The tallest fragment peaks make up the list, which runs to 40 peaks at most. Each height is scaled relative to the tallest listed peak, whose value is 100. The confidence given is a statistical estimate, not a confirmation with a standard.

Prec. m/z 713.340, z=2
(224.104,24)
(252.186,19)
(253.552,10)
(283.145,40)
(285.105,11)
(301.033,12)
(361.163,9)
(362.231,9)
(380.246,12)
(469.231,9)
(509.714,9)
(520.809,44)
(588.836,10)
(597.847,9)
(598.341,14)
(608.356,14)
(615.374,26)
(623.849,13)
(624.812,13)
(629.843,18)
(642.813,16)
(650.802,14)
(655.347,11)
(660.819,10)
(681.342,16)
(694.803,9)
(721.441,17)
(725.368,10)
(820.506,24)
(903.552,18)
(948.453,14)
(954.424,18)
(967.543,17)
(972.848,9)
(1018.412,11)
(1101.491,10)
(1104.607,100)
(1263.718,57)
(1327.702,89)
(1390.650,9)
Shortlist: {"S[Phospho]PGHM[Oxidation]VILDQTK[Label:2H(4)]": "99%"}
Chemical formula: C57H93[2H]4N16O22PS; Theoretical neutral mass: 1424.6673 Da; Share of listed intensity explained: 41%; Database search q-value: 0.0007; Protein match: SAFB-like transcription modulator (SLTM, Q9NWH9); Observed mass: 1424.665 Da; Order not fixed by the main ion series: P2-G3, L8-D9, T11-K12
Fragment assignments:
y2	252.186
y3	380.246
y5	608.356
y6	721.441
y7	820.506
y8	967.543
y9	1104.607
y11++	629.843
y3-H2O	362.231
y8-CH4SO	903.552
y11-CH4SO++	597.847
b3-H3PO4	224.104
b4-H3PO4	361.163
b9-H3PO4	948.453
precursor-CH4SO++	681.342
y11-CH4SO++ isotope	598.341

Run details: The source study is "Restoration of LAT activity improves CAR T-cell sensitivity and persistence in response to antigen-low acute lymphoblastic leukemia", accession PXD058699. The sample under study is from Homo sapiens. The enzyme used for digestion was trypsin. Instrument for these spectra: Q Exactive HF-X. Charge deconvolution was applied to those fragments whose charge was readable.